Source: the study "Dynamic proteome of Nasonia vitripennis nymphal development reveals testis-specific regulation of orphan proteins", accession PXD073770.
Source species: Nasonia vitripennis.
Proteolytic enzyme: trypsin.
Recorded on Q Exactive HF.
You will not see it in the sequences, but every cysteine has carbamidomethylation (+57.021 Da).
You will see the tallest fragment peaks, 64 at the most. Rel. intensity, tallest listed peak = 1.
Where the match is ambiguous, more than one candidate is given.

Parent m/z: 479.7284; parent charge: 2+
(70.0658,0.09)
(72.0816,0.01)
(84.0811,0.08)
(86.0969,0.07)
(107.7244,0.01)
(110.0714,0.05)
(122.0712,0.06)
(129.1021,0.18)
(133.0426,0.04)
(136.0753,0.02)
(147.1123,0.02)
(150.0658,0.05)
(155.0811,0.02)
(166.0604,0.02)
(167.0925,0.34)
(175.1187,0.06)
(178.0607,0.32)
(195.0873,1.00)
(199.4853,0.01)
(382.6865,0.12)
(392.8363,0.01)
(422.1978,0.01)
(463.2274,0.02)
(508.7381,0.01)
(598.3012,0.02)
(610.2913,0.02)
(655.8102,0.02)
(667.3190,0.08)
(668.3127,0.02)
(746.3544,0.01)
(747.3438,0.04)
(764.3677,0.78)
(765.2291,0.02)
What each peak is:
70.0658,P immonium
110.0714,H immonium
155.0811,int PG
167.0925,a2
175.1187,y1
195.0873,b2
382.6865,y7^2+
463.2274,y4
610.2913,y5
667.3190,y6
746.3544,y7-H2O
747.3438,y7-NH3
764.3677,y7
Peptide: GHPGFSSNR
P(correct): 99%
Formula: C40H59N15O13 | Theoretical neutral mass: 957.4417 Da | Error: +0.6 ppm | Matched intensity: 72% | Bond coverage: 5 of 8 | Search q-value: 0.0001